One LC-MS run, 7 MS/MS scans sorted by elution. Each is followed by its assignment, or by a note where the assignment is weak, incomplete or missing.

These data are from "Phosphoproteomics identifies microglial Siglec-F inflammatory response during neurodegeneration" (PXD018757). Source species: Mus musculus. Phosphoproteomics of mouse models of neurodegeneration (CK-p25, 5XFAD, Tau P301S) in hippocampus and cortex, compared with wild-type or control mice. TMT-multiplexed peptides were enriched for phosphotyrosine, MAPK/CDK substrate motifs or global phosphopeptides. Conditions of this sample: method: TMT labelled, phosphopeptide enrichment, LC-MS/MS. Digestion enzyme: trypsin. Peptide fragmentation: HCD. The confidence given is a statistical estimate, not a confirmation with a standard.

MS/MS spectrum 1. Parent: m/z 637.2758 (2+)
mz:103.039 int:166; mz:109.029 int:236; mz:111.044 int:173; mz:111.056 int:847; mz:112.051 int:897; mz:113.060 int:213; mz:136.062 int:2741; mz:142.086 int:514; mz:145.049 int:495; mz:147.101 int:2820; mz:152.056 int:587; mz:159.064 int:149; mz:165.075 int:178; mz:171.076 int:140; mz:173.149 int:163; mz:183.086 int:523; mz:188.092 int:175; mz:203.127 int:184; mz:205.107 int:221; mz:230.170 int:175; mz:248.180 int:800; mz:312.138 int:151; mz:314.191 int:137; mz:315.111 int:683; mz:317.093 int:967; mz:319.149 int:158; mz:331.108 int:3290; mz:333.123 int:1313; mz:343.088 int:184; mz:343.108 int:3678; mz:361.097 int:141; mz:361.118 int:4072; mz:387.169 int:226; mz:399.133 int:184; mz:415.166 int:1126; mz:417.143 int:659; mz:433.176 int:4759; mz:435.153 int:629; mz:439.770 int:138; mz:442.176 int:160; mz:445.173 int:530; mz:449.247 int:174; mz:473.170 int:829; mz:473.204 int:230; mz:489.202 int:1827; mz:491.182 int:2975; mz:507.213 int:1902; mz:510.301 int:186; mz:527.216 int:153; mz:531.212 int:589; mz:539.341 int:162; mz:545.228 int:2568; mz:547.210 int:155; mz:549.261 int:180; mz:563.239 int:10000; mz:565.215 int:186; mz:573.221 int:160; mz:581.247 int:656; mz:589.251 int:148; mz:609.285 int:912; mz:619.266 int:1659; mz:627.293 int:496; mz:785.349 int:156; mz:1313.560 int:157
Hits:
#1 (ac)-M(ox)EGLLT(ph)RC(cam)R, 0.60
Assignments: 785.349: y5, 489.202: b4

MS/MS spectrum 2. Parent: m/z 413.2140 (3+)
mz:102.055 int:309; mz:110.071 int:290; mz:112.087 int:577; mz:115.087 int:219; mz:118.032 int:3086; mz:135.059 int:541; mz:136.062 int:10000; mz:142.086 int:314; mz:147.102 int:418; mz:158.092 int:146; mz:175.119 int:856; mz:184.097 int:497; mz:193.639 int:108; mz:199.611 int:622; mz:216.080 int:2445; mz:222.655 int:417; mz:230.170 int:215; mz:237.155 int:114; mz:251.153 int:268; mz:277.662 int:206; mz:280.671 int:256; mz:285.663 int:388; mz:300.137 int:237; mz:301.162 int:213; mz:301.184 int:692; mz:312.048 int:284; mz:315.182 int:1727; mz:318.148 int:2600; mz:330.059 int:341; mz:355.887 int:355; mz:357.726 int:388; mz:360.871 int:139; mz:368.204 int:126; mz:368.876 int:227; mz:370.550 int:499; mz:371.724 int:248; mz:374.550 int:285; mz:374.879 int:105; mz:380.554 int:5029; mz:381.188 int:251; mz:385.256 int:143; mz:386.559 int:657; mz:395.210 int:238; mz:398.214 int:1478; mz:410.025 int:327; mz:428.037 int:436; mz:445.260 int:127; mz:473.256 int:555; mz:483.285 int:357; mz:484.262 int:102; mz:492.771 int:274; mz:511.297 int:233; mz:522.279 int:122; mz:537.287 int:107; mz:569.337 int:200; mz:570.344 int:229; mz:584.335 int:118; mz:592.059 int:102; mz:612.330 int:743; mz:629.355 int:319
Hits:
#1 (tmt)-RGGELPGS(ph)R, 0.99
Mass error: +1.8 ppm; Backbone bonds with an ion: 4 of 8; Protein: PHD finger protein 24 (Phf24, Q80TL4); Species: Mus musculus; Stretches of unproven order: G2-E4, P6-S8
Assignments: 175.119: y1, 193.639: b1 2+, 629.355: b4, 315.182: b4 2+, 371.724: b5 2+, 158.092: y1-NH3, 301.162: y3-H3PO4, 398.214: y4-H3PO4, 199.611: y4-H3PO4 2+, 511.297: y5-H3PO4, 483.285: b3-NH3, 612.330: b4-NH3, 380.554: p-H3PO4 3+, 102.055: immonium E, 112.087: immonium R-NH3, 230.170: cleaved tag

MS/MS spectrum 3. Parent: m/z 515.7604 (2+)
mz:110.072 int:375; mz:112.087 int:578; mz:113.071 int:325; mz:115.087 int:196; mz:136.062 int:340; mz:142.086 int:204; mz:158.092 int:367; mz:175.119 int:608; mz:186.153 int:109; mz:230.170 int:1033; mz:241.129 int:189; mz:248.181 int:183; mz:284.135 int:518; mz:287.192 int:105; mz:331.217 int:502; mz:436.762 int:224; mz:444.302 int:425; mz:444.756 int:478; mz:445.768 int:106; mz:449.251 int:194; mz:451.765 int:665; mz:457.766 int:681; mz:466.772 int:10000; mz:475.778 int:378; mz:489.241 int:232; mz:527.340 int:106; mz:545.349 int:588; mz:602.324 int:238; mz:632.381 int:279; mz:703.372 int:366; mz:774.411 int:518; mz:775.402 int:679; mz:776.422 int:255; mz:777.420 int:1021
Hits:
#1 (tmt)-TLTSGS(ph)R, 0.90
#2 (tmt)-TLTS(ph)GSR, 0.05
Too few site-determining ions to place the modification firmly.
Mass error: +0.4 ppm; Backbone bonds with an ion: 5 of 6; Protein: BTB/POZ domain-containing protein KCTD16 (Kctd16, Q5DTY9); Species: Mus musculus; Stretches of unproven order: G5-S6
Assignments (best match): 175.119: y1, 331.217: b1, 444.302: b2, 545.349: b3, 632.381: b4, 158.092: y1-NH3, 489.241: y5-H3PO4, 602.324: y6-H3PO4, 527.340: b3-H2O, 466.772: p-H3PO4 2+, 112.087: immonium R-NH3, 230.170: cleaved tag

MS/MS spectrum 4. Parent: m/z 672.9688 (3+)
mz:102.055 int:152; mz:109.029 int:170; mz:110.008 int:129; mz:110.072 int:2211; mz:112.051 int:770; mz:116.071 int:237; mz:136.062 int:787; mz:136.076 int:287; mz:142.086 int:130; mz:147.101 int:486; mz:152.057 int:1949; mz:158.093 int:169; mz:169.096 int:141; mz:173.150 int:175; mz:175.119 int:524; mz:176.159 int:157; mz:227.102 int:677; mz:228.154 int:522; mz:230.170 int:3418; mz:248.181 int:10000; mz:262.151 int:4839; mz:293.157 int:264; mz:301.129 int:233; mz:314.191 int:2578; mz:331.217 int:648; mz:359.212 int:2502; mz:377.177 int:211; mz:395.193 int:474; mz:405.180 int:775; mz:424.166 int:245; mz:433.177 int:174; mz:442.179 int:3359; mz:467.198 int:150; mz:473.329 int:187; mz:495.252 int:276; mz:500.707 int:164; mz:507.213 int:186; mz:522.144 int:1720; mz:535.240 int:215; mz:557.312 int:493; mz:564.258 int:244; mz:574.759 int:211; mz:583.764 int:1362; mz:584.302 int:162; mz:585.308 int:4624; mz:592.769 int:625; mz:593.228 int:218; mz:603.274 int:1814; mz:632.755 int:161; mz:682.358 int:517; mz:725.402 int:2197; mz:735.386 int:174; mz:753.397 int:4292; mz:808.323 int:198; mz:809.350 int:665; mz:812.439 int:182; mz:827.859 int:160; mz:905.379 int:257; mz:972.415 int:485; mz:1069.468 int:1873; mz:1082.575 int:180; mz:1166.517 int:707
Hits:
#1 (tmt)-EPEPAPPYHS(ph)PEDSR, 0.99
Mass error: +0.8 ppm; Backbone bonds with an ion: 8 of 14; Protein: Potassium voltage-gated channel subfamily KQT member 2 (Kcnq2, Q9Z351); Species: Mus musculus; Stretches of unproven order: P2-E3, P6-S10, P11-E12
Assignments: 175.119: y1, 262.151: y2, 377.177: y3, 603.274: y5, 632.755: y10 2+, 359.212: b1, 585.308: b3, 682.358: b4, 753.397: b5, 158.093: y1-NH3, 809.350: y7-H3PO4, 405.180: y7-H3PO4 2+, 972.415: y8-H3PO4, 1069.468: y9-H3PO4, 535.240: y9-H3PO4 2+, 1166.517: y10-H3PO4, 583.764: y10-H3PO4 2+, 735.386: b5-H2O, 331.217: a1, 557.312: a3, 725.402: a5, 169.096: int(PA), 227.102: int(PE), 301.129: int(YH), 395.193: int(PEPA), 102.055: immonium E, 110.072: immonium H, 136.076: immonium Y, 230.170: cleaved tag

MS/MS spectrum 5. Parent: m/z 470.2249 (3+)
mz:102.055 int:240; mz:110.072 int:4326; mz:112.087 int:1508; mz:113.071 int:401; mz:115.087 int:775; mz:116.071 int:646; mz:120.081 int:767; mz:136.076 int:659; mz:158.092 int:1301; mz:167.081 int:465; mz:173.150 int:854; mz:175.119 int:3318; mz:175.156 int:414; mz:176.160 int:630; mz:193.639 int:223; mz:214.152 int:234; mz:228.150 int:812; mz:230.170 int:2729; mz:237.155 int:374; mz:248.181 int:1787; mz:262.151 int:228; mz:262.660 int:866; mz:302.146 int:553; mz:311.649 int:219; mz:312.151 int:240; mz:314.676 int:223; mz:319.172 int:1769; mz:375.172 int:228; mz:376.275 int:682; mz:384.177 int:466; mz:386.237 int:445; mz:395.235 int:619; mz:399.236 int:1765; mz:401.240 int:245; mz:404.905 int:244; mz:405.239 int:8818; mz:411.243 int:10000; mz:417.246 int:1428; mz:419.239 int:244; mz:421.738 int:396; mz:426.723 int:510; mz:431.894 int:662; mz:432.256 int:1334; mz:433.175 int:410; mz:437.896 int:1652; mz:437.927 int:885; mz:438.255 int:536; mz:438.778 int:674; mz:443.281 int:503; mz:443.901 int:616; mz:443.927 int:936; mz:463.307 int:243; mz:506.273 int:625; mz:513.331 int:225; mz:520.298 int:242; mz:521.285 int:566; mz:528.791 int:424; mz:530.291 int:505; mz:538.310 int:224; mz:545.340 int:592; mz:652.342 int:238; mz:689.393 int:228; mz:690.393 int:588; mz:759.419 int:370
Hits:
#1 (tmt)-S(ph)RS(ph)GSIIGSR, 0.95
Mass error: +3.8 ppm; Backbone bonds with an ion: 6 of 9; Protein: Serine/arginine-rich splicing factor 7 (Srsf7, Q8BL97); Species: Mus musculus; Stretches of unproven order: S1-S3, G4-S5
Assignments: 175.119: y1, 262.151: y2, 319.172: y3, 432.256: y4, 545.340: y5, 689.393: y7, 158.092: y1-NH3, 302.146: y3-NH3, 228.150: b2-H3PO4 2+, 311.649: b3-H3PO4 2+, 112.087: immonium R-NH3, 230.170: cleaved tag

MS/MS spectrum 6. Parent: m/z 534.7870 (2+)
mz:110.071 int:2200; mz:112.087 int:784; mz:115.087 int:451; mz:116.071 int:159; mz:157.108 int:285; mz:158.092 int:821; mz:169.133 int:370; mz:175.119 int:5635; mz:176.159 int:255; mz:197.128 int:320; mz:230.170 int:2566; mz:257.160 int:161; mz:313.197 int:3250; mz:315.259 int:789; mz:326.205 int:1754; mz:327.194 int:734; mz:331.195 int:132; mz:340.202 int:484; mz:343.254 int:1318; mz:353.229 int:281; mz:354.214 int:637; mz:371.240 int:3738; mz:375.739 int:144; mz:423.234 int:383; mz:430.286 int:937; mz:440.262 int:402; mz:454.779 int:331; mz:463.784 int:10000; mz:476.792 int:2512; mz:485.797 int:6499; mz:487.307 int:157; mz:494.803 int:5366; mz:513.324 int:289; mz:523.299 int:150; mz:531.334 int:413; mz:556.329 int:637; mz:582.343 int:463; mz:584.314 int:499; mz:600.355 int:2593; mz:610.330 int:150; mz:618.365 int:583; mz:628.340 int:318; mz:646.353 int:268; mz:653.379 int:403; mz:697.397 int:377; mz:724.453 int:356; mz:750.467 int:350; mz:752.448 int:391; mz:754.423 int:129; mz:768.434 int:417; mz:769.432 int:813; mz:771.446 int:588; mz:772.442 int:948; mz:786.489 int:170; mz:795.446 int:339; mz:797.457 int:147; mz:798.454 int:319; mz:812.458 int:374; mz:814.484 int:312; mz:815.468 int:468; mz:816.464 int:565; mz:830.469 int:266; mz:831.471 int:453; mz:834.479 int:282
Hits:
#1 (tmt)-LSTS(ph)PVR, 0.98
Mass error: +1.4 ppm; Backbone bonds with an ion: 5 of 6; Protein: Band 4.1-like protein 3 (Epb41l3, Q9WV92); Species: Mus musculus; Stretches of unproven order: P5-V6
Assignments: 175.119: y1, 371.240: y3, 343.254: b1, 430.286: b2, 531.334: b3, 157.108: y1-H2O, 158.092: y1-NH3, 257.160: y2-NH3, 353.229: y3-H2O, 354.214: y3-NH3, 440.262: y4-H3PO4, 628.340: y6-H3PO4, 513.324: b3-H2O, 600.355: b4-H3PO4, 315.259: a1, 485.797: p-H3PO4 2+, 112.087: immonium R-NH3, 230.170: cleaved tag

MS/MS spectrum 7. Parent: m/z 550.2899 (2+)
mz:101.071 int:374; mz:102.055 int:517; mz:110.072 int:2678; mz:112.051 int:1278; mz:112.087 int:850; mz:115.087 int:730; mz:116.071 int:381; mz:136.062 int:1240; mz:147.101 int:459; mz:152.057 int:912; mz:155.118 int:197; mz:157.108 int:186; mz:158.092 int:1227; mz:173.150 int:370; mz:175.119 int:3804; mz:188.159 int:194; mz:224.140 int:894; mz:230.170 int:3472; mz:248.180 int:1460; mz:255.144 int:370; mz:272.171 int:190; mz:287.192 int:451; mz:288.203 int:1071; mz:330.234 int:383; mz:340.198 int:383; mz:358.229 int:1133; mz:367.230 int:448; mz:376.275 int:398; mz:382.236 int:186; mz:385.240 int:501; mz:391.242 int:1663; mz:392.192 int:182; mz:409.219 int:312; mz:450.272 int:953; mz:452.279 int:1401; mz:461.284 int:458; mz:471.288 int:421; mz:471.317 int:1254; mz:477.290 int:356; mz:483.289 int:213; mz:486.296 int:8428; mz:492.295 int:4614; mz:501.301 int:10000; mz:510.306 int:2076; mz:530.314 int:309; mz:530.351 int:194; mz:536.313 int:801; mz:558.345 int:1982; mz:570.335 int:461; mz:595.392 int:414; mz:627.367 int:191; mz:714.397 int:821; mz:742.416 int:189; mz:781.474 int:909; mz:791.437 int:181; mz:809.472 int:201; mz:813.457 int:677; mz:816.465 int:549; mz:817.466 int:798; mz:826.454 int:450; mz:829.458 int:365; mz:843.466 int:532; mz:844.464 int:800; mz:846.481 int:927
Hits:
#1 (tmt)-GALSS(ph)SLR, 0.55
#2 (tmt)-GALSSS(ph)LR, 0.40
Too few site-determining ions to place the modification firmly.
Protein: IQ motif and SEC7 domain-containing protein 2 (Iqsec2, Q5DU25); Species: Mus musculus
Assignments (best match): 175.119: y1, 288.203: y2, 287.192: b1, 358.229: b2, 471.317: b3, 558.345: b4, 157.108: y1-H2O, 158.092: y1-NH3, 627.367: b5-H3PO4, 714.397: b6-H3PO4, 330.234: a2, 530.351: a4, 501.301: p-H3PO4 2+, 112.087: immonium R-NH3, 230.170: cleaved tag